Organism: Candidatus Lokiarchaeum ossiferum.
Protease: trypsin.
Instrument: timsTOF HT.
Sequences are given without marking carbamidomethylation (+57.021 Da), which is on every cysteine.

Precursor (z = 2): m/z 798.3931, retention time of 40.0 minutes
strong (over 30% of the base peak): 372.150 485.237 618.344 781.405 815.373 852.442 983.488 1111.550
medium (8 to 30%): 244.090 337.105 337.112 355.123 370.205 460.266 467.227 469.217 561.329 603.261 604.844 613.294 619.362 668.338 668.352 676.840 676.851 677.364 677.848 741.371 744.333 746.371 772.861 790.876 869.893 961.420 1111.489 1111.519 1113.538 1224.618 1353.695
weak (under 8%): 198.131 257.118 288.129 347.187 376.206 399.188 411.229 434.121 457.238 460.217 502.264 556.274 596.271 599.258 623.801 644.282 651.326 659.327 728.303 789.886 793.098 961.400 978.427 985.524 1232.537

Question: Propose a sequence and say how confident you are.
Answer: DQQLQMAYGTIAEK
Conf.: 99%

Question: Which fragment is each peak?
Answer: 347.187 -> y3, 561.329 -> y5, 618.344 -> y6, 781.405 -> y7, 852.442 -> y8, 983.488 -> y9, 1111.550 -> y10, 556.274 -> y10++, 1224.618 -> y11, 676.851 -> y12++, 244.090 -> b2, 372.150 -> b3, 485.237 -> b4, 613.294 -> b5, 744.333 -> b6, 815.373 -> b7, 978.427 -> b8, 668.338 -> y12-NH3++, 355.123 -> b3-NH3, 467.227 -> b4-H2O, 596.271 -> b5-NH3, 961.400 -> b8-NH3, 1232.537 -> b11-NH3, 457.238 -> a4, 789.886 -> prec-NH3++, 370.205 -> internal QQL

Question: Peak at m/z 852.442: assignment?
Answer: The ion y8 accounts for m/z 852.442: the last 8 residues (AYGTIAEK), charge 1+.